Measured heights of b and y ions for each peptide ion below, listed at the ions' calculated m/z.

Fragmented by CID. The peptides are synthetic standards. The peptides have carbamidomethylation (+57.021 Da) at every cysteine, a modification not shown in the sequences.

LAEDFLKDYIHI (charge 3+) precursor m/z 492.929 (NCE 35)
mz 646.830 intens 100 (y10(2+))
mz 682.348 intens 36 (y11(2+))
mz 185.128 intens 5 (b2)
mz 524.795 intens 4 (y8(2+))
mz 582.308 intens 4 (y9(2+))
mz 660.335 intens 2 (y5)
mz 673.343 intens 2 (b11(2+))
mz 269.161 intens 1 (y2)
mz 394.719 intens 1 (y6(2+))
mz 545.308 intens 1 (y4)

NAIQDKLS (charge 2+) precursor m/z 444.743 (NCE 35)
mz 590.314 intens 100 (y5)
mz 299.171 intens 76 (b3)
mz 703.398 intens 76 (y6)
mz 783.436 intens 68 (b7)
mz 392.222 intens 45 (b7(2+))
mz 427.230 intens 32 (b4)
mz 670.352 intens 31 (b6)
mz 186.087 intens 30 (b2)
mz 352.203 intens 18 (y6(2+))
mz 462.256 intens 18 (y4)
mz 387.721 intens 7 (y7(2+))
mz 219.134 intens 6 (y2)
mz 347.229 intens 6 (y3)
mz 335.680 intens 4 (b6(2+))
mz 542.257 intens 4 (b5)
mz 774.436 intens 2 (y7)

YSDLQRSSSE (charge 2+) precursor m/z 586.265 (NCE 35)
mz 565.258 intens 100 (y5)
mz 693.316 intens 77 (y6)
mz 921.427 intens 76 (y8)
mz 937.437 intens 64 (b8)
mz 763.373 intens 46 (b6)
mz 512.738 intens 43 (b9(2+))
mz 366.130 intens 33 (b3)
mz 806.400 intens 30 (y7)
mz 850.405 intens 30 (b7)
mz 235.092 intens 29 (y2)
mz 479.214 intens 29 (b4)
mz 251.103 intens 26 (b2)
mz 1024.469 intens 26 (b9)
mz 504.733 intens 20 (y9(2+))
mz 1008.459 intens 18 (y9)
mz 607.272 intens 17 (b5)
mz 409.157 intens 13 (y4)
mz 469.222 intens 12 (b8(2+))
mz 461.217 intens 10 (y8(2+))
mz 322.124 intens 8 (y3)
mz 425.706 intens 8 (b7(2+))
mz 347.162 intens 2 (y6(2+))
mz 403.704 intens 2 (y7(2+))

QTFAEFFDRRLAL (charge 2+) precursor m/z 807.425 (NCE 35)
mz 628.425 intens 100 (y5)
mz 741.878 intens 40 (b12(2+))
mz 986.425 intens 21 (b8)
mz 743.452 intens 17 (y6)
mz 519.298 intens 13 (y8(2+))
mz 472.324 intens 8 (y4)
mz 649.817 intens 8 (b10(2+))
mz 706.359 intens 8 (b11(2+))
mz 692.872 intens 7 (y11(2+))
mz 724.330 intens 7 (b6)
mz 577.262 intens 4 (b5)
mz 619.338 intens 4 (y10(2+))
mz 1037.589 intens 4 (y8)
mz 1142.526 intens 3 (b9)
mz 448.219 intens 2 (b4)
mz 583.819 intens 2 (y9(2+))
mz 871.398 intens 2 (b7)

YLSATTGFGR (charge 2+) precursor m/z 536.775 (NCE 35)
mz 796.395 intens 100 (y8)
mz 638.326 intens 29 (y6)
mz 277.155 intens 28 (b2)
mz 436.230 intens 16 (y4)
mz 709.363 intens 13 (y7)
mz 364.187 intens 6 (b3)
mz 435.224 intens 4 (b4)
mz 637.319 intens 4 (b6)
mz 232.140 intens 3 (y2)
mz 379.209 intens 3 (y3)
mz 398.701 intens 2 (y8(2+))
mz 455.243 intens 2 (y9(2+))
mz 909.479 intens 2 (y9)
mz 694.341 intens 1 (b7)
mz 841.409 intens 1 (b8)

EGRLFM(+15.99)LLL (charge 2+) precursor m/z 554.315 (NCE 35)
mz 488.768 intens 100 (b8(2+))
mz 432.226 intens 18 (b7(2+))
mz 863.444 intens 10 (b7)
mz 456.257 intens 8 (b4)
mz 245.186 intens 3 (y2)
mz 489.794 intens 3 (y8(2+))
mz 750.360 intens 3 (b6)
mz 976.528 intens 3 (b8)
mz 505.305 intens 2 (y4)

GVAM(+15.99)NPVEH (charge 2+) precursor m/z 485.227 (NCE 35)
mz 407.182 intens 100 (y7(2+))
mz 595.283 intens 23 (y5)
mz 813.356 intens 22 (y7)
mz 375.170 intens 12 (b4)
mz 456.716 intens 11 (y8(2+))
mz 371.663 intens 10 (y6(2+))
mz 742.319 intens 10 (y6)
mz 814.376 intens 10 (b8)
mz 156.077 intens 4 (y1)
mz 157.097 intens 4 (b2)
mz 228.134 intens 4 (b3)
mz 384.188 intens 4 (y3)
mz 285.119 intens 3 (y2)
mz 685.334 intens 3 (b7)

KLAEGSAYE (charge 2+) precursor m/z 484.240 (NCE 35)
mz 820.420 intens 100 (b8)
mz 657.357 intens 48 (b7)
mz 311.124 intens 39 (y2)
mz 148.060 intens 22 (y1)
mz 442.266 intens 18 (b4)
mz 526.214 intens 15 (y5)
mz 410.714 intens 12 (b8(2+))
mz 655.257 intens 12 (y6)
mz 586.320 intens 11 (b6)
mz 313.223 intens 9 (b3)
mz 382.161 intens 7 (y3)
mz 726.294 intens 6 (y7)
mz 469.193 intens 4 (y4)
mz 242.186 intens 3 (b2)
mz 499.287 intens 3 (b5)